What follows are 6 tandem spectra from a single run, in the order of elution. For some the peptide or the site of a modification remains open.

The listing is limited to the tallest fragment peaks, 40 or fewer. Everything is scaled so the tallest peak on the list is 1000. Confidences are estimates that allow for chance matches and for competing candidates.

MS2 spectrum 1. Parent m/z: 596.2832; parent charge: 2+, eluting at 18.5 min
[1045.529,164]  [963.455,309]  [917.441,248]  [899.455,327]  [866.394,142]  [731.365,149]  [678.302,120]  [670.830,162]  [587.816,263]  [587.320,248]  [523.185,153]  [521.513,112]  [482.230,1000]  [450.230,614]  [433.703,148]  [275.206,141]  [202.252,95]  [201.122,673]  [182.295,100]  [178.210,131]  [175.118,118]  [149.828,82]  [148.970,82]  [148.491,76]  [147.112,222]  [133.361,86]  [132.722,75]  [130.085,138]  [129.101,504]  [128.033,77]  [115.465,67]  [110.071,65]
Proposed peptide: no peptide assigned
Measured neutral mass: 1190.552 Da

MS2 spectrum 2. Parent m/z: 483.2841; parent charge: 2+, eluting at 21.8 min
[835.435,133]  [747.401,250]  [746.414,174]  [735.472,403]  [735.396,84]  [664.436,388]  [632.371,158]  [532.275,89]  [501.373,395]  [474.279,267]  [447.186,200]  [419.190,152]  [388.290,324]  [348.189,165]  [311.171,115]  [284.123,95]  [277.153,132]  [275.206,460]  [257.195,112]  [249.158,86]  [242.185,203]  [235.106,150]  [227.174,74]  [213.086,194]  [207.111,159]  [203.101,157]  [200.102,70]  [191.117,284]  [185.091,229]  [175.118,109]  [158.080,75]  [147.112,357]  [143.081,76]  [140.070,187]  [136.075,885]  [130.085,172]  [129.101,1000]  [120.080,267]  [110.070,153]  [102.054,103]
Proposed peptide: ETAYIIKK
Est. probability: 99%
Formula: C45H76N10O13 | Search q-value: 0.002 | From protein: DNA alkylation repair enzyme-like protein (Fjoh_2485, A5FH07) | Organism: Flavobacterium johnsoniae | Measured neutral mass: 964.554 Da
Explained peaks:
129.101 y1-18
136.075 immonium Y
275.206 y2
735.472 y6
501.373 y4
664.436 y5
147.112 y1
388.290 y3
474.279 precursor-18(2+)
242.185 IK internal
447.186 b4-18
213.086 b2-18
130.085 y1-17
348.189 AYI internal
207.111 AY-28 internal
203.101 a2
235.106 AY internal
277.153 YI internal
257.195 y2-18
102.054 a1
284.123 b3-18
249.158 YI-28 internal
227.174 II internal

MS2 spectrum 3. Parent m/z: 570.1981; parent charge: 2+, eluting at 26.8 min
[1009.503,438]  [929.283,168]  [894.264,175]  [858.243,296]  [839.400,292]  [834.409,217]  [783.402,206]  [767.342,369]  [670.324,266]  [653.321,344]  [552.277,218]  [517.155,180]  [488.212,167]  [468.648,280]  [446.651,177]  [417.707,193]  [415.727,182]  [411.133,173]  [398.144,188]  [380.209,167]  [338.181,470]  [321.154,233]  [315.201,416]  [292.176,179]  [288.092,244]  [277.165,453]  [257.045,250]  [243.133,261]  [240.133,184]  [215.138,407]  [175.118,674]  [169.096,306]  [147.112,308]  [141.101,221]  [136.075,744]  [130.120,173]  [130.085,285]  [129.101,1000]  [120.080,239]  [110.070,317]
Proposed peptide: unassigned
Measured neutral mass: 1138.382 Da

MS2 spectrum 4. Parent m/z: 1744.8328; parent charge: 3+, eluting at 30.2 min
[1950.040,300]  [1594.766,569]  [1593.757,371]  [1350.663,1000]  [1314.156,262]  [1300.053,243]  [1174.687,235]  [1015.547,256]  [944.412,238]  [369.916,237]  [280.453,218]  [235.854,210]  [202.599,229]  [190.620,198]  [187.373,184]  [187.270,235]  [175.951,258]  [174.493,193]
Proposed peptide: unidentified
Measured neutral mass: 5231.477 Da

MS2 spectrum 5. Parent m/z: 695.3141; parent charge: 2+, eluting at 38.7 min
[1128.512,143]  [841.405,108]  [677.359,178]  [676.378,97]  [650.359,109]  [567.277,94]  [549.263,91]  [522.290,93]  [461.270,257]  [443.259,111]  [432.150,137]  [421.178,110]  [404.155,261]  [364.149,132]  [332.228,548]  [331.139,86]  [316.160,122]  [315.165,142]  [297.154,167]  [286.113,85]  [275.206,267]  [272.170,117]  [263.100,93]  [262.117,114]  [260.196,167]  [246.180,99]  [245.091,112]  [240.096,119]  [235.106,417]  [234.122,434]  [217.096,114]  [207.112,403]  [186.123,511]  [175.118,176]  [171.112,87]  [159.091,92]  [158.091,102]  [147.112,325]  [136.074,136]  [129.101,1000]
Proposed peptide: NFSEAGFDFDIK
Est. probability: 90%
Formula: C64H88N14O21 | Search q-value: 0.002 | From protein: DNA replication and repair protein RecF (recF, A5FNH5) | Organism: Flavobacterium johnsoniae | Measured neutral mass: 1388.614 Da
Explained peaks:
129.101 y1-18
234.122 a2
147.112 y1
260.196 y2
1128.512 y10
262.117 b2
245.091 b2-17
841.405 y7
522.290 y4
331.139 b3-18

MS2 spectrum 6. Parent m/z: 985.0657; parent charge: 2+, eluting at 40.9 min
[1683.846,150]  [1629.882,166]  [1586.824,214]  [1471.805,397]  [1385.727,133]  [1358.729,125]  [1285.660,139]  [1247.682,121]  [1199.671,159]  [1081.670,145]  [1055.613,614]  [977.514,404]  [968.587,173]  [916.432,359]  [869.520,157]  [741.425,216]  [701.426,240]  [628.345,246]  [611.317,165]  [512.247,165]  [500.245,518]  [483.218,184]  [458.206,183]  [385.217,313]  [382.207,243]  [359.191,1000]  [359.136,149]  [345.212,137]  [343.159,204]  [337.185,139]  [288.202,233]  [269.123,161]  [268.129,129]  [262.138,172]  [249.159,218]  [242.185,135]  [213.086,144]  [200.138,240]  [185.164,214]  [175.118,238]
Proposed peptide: VLKPNGIFVILETSVPDK
Est. probability: 85%
Formula: C92H153N21O26 | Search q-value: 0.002 | From protein: Demethylmenaquinone methyltransferase (menG, A5FJX1) | Organism: Flavobacterium johnsoniae | Measured neutral mass: 1968.117 Da
Explained peaks:
359.191 y3
628.345 PNGIFV internal
382.207 PNGI internal
185.164 a2
968.587 b9
262.138 y2
269.123 PNG internal
869.520 b8
1081.670 b10
1247.682 y11

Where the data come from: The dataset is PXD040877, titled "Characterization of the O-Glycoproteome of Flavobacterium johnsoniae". Species of origin: Flavobacterium johnsoniae UW101. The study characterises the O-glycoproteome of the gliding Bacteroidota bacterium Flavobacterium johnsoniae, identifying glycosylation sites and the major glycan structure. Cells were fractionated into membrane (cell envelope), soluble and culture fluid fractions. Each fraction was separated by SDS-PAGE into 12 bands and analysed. Sample details: strain: UW101; material: soluble fraction; extract: SDS-PAGE gel bands, trypsin digest. The digestion used trypsin. Instrument of acquisition: Orbitrap Fusion Lumos.